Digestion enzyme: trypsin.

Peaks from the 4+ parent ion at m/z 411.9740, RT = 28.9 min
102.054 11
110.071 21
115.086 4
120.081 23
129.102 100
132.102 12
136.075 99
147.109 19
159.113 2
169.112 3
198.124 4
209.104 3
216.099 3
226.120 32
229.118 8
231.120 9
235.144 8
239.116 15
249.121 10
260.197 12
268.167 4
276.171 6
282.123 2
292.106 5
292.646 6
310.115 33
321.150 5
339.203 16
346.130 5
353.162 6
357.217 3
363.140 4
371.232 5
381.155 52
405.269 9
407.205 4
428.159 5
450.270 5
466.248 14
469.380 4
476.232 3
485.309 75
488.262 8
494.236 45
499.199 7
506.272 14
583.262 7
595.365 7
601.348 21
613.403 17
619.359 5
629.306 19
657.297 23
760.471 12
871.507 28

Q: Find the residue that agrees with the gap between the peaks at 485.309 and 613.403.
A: It works out to 128.094, which fits lysine (K) (residue mass 128.095).

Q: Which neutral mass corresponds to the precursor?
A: With 1.00728 as the proton mass, (m/z − 1.00728) × 4 = 1643.867 Da.

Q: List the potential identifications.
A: DGHALYVEFKPQLK
Confidence: high
Next best: -

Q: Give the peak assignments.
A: 102.05 imm. E, 110.07 imm. H, 120.08 imm. F, 129.10 y1-H2O, 136.08 imm. Y, 198.12 int PQ-CO, 209.10 int HA, 226.12 int PQ, 229.12 int VE, 260.20 y2, 276.17 int FK, 282.12 a3, 292.11 b3-H2O, 310.12 b3, 339.20 int PQL, 363.14 b4-H2O, 371.23 y3-NH3, 381.16 b4, 476.23 b5-H2O, 485.31 y4, 494.24 b5, 613.40 y5, 629.31 a6, 657.30 b6, 760.47 y6, 871.51 y7-H2O

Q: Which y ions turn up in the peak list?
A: y2, y4, y5 and y6.